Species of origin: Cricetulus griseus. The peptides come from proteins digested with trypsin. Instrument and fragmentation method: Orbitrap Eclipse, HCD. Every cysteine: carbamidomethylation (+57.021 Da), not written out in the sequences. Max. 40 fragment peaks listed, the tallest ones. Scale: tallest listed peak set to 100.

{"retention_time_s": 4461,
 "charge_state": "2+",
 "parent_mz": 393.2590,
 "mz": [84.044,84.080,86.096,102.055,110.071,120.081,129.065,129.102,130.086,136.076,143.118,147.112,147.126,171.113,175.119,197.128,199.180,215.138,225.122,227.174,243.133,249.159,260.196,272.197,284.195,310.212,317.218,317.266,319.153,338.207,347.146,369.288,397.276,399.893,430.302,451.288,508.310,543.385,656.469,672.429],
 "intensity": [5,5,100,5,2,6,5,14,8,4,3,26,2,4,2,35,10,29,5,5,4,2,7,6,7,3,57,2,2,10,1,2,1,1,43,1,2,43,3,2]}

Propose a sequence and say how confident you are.
EILLGLK, probability 99%

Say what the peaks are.
imm(E-H2O) 84.044
imm(K-NH3) 84.080
imm(L/I) 86.096
a1 102.055
y1-H2O 129.102
y1-NH3 130.086
internal LG-CO 143.118
y1 147.112
internal LG 171.113
internal IL-CO 199.180
a2 215.138
b2-H2O 225.122
internal IL 227.174
b2 243.133
y2 260.196
y5++ 272.197
internal LLG 284.195
y3 317.218
b3-H2O 338.207
y4 430.302
b4-H2O 451.288
b5-H2O 508.310
y5 543.385
y6 656.469

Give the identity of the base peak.
The annotation at m/z 86.096 is imm(L/I), which stands for the immonium ion of leucine or isoleucine.

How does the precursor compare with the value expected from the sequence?
The error is -3.0 ppm relative to the theoretical m/z of 393.2602.